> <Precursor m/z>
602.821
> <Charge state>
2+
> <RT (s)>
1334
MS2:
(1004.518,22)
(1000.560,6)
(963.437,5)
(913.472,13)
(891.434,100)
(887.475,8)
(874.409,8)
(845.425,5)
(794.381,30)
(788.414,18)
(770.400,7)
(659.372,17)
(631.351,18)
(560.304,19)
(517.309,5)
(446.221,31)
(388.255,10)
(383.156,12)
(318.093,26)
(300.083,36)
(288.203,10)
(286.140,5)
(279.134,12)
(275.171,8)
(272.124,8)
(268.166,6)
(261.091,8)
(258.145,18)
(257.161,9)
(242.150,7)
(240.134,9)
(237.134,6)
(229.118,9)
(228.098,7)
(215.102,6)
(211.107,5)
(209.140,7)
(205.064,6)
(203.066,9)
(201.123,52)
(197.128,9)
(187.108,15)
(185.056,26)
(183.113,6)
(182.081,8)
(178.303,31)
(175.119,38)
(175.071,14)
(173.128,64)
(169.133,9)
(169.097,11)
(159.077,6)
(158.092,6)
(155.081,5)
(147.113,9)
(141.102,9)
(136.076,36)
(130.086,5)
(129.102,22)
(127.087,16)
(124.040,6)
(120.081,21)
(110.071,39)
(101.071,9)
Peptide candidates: {"TVLPM(+31.99)NTQIR": "90%"}
PTMs: dioxidation on M5; Share of listed intensity explained: 39%; Cleavages seen: 7 of 9
Peaks accounted for: 101.07 [imm Q]; 158.09 [y1-NH3]; 173.13 [a2]; 175.12 [y1]; 183.11 [b2-H2O]; 201.12 [b2]; 288.20 [y2]; 446.22 [y7++]; 517.31 [y4]; 631.35 [y5]; 794.38 [y6]; 874.41 [y7-NH3]; 891.43 [y7]; 1004.52 [y8]

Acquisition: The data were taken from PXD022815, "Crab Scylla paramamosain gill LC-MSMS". The sample derives from Scylla paramamosain. Cleavage enzyme: trypsin. Instrument: Orbitrap Fusion Lumos, HCD.